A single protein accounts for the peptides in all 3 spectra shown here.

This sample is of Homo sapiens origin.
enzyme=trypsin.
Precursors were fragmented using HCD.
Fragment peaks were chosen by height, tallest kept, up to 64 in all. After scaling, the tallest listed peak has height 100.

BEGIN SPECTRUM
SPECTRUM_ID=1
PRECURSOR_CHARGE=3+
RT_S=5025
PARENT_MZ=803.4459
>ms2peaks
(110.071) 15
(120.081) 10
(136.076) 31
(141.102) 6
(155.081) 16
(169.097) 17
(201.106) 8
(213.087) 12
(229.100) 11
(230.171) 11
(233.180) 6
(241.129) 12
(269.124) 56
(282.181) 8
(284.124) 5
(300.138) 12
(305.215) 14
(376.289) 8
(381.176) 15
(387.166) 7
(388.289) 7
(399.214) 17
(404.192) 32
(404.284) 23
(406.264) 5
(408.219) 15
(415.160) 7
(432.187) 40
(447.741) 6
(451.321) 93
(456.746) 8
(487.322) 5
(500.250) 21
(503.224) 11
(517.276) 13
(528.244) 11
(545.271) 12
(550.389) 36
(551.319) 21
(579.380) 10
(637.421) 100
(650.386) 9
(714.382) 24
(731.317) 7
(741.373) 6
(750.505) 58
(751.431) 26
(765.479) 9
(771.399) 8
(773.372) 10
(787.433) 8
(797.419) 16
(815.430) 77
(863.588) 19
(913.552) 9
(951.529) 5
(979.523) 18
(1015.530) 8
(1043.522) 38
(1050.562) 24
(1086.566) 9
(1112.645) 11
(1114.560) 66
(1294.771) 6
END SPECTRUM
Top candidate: [TMTpro]-VM[Oxidation]YTPMAPGNYLISVK[TMTpro]
Confidence: firm
Assignments:
  451.321 y1 +K[TMTpro]
  550.389 y2 +V
  637.421 y3 +S
  750.505 y4 +I
  863.588 y5 +L
  1294.771 y9
  404.284 b1 +[TMTpro]-V
  551.319 b2 +M[Oxidation]
  714.382 b3 +Y
  815.430 b4 +T
  1043.522 b6 +PM
  1114.560 b7 +A
  487.322 b2-CH4SO
  650.386 b3-CH4SO
  751.431 b4-CH4SO
  797.419 b4-H2O
  979.523 b6-CH4SO
  1050.562 b7-CH4SO
  376.289 a1
  787.433 a4
  1015.530 a6
  1086.566 a7
  141.102 int(AP-CO)
  155.081 int(PG)
  169.097 int(AP)
  201.106 int(PM-CO)
  229.100 int(PM)
  269.124 int(PGN)
  300.138 int(PMA)
  432.187 int(PGNY)
  545.271 int(PGNYL)
  136.076 imm(Y)
  305.215 whole tag

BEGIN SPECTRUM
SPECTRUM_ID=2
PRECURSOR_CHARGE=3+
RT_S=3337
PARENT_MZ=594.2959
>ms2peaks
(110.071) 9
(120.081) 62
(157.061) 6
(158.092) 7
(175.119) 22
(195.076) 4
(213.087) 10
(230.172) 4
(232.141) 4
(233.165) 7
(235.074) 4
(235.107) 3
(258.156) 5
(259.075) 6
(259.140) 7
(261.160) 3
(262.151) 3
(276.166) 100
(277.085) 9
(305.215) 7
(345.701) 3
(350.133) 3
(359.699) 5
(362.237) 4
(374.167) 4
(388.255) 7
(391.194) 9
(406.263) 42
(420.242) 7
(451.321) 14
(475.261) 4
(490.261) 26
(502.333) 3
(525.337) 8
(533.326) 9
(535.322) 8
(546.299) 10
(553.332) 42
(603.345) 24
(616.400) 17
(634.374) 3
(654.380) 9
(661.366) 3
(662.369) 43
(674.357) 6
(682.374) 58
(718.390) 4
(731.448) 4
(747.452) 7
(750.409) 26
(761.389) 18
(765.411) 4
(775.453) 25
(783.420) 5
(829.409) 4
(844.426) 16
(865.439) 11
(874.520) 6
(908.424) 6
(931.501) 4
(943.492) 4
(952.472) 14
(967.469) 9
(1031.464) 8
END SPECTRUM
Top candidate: [TMTpro]-TFEM[Oxidation]SDFIVDTR
Confidence: firm
Assignments:
  175.119 y1 +R
  276.166 y2 +T
  391.194 y3 +D
  490.261 y4 +V
  603.345 y5 +I
  750.409 y6 +F
  865.439 y7 +D
  952.472 y8 +S
  406.263 b1 +[TMTpro]-T
  553.332 b2 +F
  682.374 b3 +E
  829.409 b4 +M[Oxidation]
  1031.464 b6 +SD
  158.092 y1-NH3
  258.156 y2-H2O
  259.140 y2-NH3
  374.167 y3-NH3
  535.322 b2-H2O
  765.411 b4-CH4SO
  967.469 b6-CH4SO
  525.337 a2
  654.380 a3
  233.165 int(FI-CO)
  235.074 int(M[Oxidation]S)
  259.075 int(EM[Oxidation]-H2O)
  261.160 int(FI)
  277.085 int(EM[Oxidation])
  350.133 int(SDF)
  120.081 imm(F)
  305.215 whole tag
Probably mixed in: [TMTpro]-DIELVM[Oxidation]SQANVSR (3+, m/z 594.65): y2 262.151, y4 475.261, b2 533.326, y5 546.299, b3 662.369, y6 674.357, y7 761.389, b4 775.453, b5 874.520, y8 908.424

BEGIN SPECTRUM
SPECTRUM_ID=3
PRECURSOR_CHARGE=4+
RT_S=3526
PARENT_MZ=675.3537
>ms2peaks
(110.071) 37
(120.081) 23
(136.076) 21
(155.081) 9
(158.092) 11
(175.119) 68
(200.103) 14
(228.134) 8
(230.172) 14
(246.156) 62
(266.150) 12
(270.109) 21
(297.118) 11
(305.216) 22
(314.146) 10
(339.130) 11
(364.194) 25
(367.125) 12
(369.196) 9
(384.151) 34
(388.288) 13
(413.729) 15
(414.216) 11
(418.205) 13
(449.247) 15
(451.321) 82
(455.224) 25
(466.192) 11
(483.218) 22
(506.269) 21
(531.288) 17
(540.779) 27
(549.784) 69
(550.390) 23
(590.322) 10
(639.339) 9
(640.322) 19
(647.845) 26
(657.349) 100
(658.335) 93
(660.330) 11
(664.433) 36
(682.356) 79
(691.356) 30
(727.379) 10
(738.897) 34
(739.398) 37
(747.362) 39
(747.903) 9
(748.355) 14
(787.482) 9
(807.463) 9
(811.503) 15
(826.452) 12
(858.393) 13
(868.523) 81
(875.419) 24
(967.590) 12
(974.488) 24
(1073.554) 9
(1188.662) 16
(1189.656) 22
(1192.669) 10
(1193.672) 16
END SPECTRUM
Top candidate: [TMTpro]-NGNHVANSPVSIMVVQSEIGDAR
Confidence: firm
Assignments:
  175.119 y1 +R
  246.156 y2 +A
  418.205 y4 +GD
  531.288 y5 +I
  266.150 y5++
  660.330 y6 +E
  747.362 y7 +S
  875.419 y8 +Q
  974.488 y9 +V
  1073.554 y10 +V
  590.322 b3 +[TMTpro]-NGN
  727.379 b4 +H
  364.194 b4++
  826.452 b5 +V
  413.729 b5++
  449.247 b6++ +A
  506.269 b7++ +N
  549.784 b8++ +S
  647.845 b10++ +PV
  691.356 b11++ +S
  747.903 b12++ +I
  158.092 y1-NH3
  858.393 y8-NH3
  540.779 b8-H2O++
  682.356 b11-H2O++
  738.897 b12-H2O++
  228.134 int(VQ)
  110.071 imm(H)
  305.216 whole tag
  739.398 b12-H2O++ iso1

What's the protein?
Filamin-B (FLNB, O75369).